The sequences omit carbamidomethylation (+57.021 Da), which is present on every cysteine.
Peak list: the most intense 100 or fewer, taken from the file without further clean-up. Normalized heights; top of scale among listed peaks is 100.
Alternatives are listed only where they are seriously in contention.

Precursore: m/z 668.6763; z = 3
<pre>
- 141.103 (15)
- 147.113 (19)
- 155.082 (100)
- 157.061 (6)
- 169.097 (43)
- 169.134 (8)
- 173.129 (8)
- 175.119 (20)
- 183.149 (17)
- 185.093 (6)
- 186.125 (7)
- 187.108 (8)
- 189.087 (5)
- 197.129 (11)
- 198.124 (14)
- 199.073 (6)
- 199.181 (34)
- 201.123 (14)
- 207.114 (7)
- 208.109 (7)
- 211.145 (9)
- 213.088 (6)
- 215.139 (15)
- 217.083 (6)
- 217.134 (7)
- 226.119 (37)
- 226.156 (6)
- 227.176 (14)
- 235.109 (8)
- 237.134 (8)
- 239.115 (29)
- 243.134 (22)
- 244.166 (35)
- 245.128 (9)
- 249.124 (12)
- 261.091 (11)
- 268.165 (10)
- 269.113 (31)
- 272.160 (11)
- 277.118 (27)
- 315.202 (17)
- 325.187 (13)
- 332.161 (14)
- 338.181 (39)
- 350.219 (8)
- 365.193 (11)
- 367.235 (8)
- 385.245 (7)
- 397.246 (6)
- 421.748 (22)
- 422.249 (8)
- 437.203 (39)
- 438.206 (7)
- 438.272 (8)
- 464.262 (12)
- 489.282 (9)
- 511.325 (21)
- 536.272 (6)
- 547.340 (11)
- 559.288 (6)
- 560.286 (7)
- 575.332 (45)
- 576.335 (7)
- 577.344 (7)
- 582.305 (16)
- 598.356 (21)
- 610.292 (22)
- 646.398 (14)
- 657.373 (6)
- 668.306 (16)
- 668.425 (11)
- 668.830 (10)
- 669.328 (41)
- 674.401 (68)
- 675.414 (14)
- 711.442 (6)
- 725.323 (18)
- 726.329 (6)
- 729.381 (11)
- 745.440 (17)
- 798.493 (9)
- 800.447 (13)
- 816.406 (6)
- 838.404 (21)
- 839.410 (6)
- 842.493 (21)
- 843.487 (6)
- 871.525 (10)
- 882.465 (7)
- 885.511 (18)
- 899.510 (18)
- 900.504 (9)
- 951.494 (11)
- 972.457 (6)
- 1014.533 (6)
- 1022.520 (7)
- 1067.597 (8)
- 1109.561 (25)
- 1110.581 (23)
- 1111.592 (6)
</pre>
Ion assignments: 338.18 [b3]; 244.17 [y2]; 239.12 [b2]; 598.36 [y6]; 511.33 [y5]; 147.11 [y1]; 885.51 [y9]; 315.20 [y3]; 582.31 [b5]; 729.38 [b6]; 365.19 [b6 2+]; 711.44 [y7]; 816.41 [b7]; 972.46 [b9-H2O]; 397.25 [y4-NH3]; 226.16 [y2-H2O]
Top candidate: THVPFFSSSESSLSPVAPK - high, 99%
Mods: none
Calculated monoisotopic mass: 2003.0000 Da
Precursor mass error: +3.5 ppm
Precursor neutral mass: 2003.007 Da
Specificity: one end was not made by the enzyme

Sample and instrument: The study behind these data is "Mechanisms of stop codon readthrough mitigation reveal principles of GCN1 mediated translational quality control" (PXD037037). Species in the dataset: Caenorhabditis elegans and Homo sapiens. The proteins had been digested by trypsin. Spectra were acquired by HCD fragmentation; the instrument was Q Exactive HF.